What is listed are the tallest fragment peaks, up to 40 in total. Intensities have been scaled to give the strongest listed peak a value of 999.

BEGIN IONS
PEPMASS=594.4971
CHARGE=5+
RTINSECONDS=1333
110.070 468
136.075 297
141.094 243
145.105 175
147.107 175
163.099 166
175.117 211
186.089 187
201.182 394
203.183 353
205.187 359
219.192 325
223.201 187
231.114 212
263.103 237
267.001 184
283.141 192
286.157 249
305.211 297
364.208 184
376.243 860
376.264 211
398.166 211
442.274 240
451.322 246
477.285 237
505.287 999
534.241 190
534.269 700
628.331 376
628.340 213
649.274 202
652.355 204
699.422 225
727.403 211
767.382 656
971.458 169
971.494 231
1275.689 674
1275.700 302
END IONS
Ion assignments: 175.117 [y1 +R]; 1275.700 [y9]; 376.243 [b1 +[iTRAQ8plex]-A]; 505.287 [b2 +E]; 652.355 [b3 +F]; 767.382 [b4 +D]; 398.166 [int(DPGQ)]; 110.070 [immonium H]; 136.075 [immonium Y]; 305.211 [whole tag]
Candidate peptides: {"[iTRAQ8plex]-AEFDPGQDTYQHPPK[iTRAQ8plex]DSSGQR": "90%"}
PTMs: an iTRAQ 8-plex tag on the N-terminus and an iTRAQ 8-plex tag on K15 | Molecular formula: C114[13C]14H194N36[15N]2O43 | Theoretical neutral mass: 2967.4572 Da | Error: -2.7 ppm | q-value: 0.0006 | From protein: Aconitate hydratase, mitochondrial (ACO2, A0ABI8ADN6) | Measured neutral mass: 2967.449 Da

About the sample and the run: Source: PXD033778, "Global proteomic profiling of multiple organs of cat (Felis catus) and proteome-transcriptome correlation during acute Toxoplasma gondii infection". The sample was obtained from Felis catus. Sample details: time: 7 days post-infection. Proteins were digested with trypsin. Acquired on TripleTOF 5600.